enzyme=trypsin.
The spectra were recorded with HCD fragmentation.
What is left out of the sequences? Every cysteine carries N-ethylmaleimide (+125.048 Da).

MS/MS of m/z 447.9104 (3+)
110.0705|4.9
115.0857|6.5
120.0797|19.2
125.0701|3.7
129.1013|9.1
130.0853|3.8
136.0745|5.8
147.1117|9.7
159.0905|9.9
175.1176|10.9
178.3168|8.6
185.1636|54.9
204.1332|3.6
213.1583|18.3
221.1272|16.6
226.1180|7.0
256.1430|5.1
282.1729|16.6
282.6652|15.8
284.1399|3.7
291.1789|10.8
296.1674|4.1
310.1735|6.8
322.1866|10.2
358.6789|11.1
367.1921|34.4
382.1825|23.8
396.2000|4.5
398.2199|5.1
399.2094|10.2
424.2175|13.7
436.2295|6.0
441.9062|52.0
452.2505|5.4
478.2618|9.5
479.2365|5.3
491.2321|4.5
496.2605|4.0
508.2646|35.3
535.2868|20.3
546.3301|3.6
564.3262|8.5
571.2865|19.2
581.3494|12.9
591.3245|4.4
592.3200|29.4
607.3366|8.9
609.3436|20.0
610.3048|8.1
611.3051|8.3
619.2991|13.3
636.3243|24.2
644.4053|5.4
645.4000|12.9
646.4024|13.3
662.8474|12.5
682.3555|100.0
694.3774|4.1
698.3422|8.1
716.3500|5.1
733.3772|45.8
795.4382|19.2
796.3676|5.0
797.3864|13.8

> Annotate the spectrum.
175.1176 y1 +R, 322.1866 y2 +F, 508.2646 y3 +W, 636.3243 y4 +Q, 733.3772 y5 +P, 367.1921 y5^2, 607.3366 y9^2, 399.2094 b3 +QNR, 496.2605 b4 +P, 609.3436 b5 +I, 619.2991 y4-NH3, 716.3500 y5-NH3, 358.6789 y5-NH3^2, 382.1825 b3-NH3, 479.2365 b4-NH3, 592.3200 b5-NH3, 296.1674 b5-H2O^2, 581.3494 a5, 441.9062 parent-H2O^3, 226.1180 int PQ, 120.0797 Imm-F, 159.0905 Imm-W

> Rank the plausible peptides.
QNRPIPQWFR [firm]

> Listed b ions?
b3, b4 and b5.

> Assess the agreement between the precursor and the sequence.
That is an error of -0.6 ppm, since the calculated m/z is 447.9107.

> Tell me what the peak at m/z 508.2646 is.
The signal at m/z 508.2646 corresponds to y3, namely the last 3 residues (WFR), charge 1+.